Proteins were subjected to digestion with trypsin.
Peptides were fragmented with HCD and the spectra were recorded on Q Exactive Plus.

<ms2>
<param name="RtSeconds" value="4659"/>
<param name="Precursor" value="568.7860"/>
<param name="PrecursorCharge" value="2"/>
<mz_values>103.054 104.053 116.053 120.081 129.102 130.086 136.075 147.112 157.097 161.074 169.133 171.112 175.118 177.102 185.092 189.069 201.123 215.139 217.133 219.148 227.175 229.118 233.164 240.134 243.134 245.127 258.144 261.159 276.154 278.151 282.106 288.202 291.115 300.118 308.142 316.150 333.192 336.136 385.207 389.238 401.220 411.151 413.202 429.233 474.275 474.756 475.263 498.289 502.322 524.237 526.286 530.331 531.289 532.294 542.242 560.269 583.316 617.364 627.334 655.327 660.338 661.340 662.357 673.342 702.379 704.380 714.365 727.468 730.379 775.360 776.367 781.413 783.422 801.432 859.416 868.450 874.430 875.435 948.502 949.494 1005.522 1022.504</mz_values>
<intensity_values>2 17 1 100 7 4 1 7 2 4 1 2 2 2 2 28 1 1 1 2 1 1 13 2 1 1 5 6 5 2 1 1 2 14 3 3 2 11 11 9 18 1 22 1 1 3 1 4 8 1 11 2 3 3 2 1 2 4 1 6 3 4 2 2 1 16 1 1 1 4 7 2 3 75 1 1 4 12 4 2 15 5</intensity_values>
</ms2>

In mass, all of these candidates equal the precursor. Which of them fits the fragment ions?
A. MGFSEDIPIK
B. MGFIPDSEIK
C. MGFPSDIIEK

Option C, MGFPSDIIEK.

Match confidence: 99%
Marked peaks: 147.11 y1 | 276.15 y2 | 389.24 y3 | 502.32 y4 | 704.38 y6 | 801.43 y7 | 401.22 y7^2+ | 948.50 y8 | 474.76 y8^2+ | 1005.52 y9 | 189.07 b2 | 336.14 b3 | 129.10 y1-H2O | 130.09 y1-NH3 | 258.14 y2-H2O | 783.42 y7-H2O | 161.07 a2 | 308.14 a3 | 560.27 parent-NH3^2+ | 157.10 internal PS-CO | 185.09 internal PS | 201.12 internal DI-CO | 215.14 internal IE-CO | 217.13 internal FP-CO | 227.18 internal II | 229.12 internal DI | 243.13 internal IE | 245.13 internal FP | 282.11 internal PSD-H2O | 300.12 internal PSD | 316.15 internal SDI | 413.20 internal PSDI | 429.23 internal SDII | 526.29 internal PSDII | 655.33 internal PSDIIE | 104.05 immonium M | 120.08 immonium F